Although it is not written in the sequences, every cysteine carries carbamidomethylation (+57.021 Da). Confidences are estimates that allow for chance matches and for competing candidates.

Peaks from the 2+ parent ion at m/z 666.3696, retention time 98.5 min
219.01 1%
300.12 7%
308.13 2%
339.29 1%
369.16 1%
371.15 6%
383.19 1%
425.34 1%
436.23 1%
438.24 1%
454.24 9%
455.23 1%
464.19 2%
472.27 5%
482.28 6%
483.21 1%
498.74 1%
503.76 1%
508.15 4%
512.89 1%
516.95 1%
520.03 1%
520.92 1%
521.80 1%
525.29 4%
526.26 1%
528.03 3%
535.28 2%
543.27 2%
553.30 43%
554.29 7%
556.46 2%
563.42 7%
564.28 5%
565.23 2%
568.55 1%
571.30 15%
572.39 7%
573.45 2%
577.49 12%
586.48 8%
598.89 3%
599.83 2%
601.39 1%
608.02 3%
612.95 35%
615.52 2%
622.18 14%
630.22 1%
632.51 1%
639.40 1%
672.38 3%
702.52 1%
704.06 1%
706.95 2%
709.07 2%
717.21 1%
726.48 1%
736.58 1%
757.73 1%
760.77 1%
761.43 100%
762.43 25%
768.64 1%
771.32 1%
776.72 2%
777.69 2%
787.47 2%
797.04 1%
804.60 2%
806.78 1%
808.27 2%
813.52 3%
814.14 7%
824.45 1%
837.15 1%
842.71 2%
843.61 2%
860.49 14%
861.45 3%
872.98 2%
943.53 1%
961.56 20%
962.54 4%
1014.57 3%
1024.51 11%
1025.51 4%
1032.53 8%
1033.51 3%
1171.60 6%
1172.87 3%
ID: DALATVPRSLFAA
ID confidence: confident
Mods: none | Calculated monoisotopic mass: 1330.7245 Da | Intensity explained: 70% | Cleavages seen: 6 of 12 | Organism: Schizosaccharomyces pombe | Precursor neutral mass: 1330.725 Da | Residues whose order the peaks leave open: D1-L3, P7-L10
Assigned peaks: 300.12 = b3 | 308.13 = y3 | 371.15 = b4 | 454.24 = b5-H2O | 455.23 = b5-H2O+i | 472.27 = b5 | 553.30 = b6-H2O | 571.30 = b6 | 572.39 = b6+i | 577.49 = b11-H2O^2 | 586.48 = b11^2 | 612.95 = b12-H2O^2 | 761.43 = y7 | 762.43 = y7+i | 860.49 = y8 | 861.45 = y8+i | 961.56 = y9 | 962.54 = y9+i | 1014.57 = y10-H2O | 1024.51 = b10 | 1025.51 = b10+i | 1032.53 = y10 | 1033.51 = y10+i | 1171.60 = b11

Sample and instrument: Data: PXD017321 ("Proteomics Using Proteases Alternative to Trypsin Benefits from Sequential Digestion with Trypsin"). Sample origin: Schizosaccharomyces pombe OY26. Sample details: strain: oy26; material: whole cell lysate; extract: in-gel digest with AspN. Proteins were proteolysed with Asp-N. The instrument was LTQ Orbitrap Elite, and the fragmentation method was CID. Fragments were measured at unit resolution, so match them within 0.5 m/z.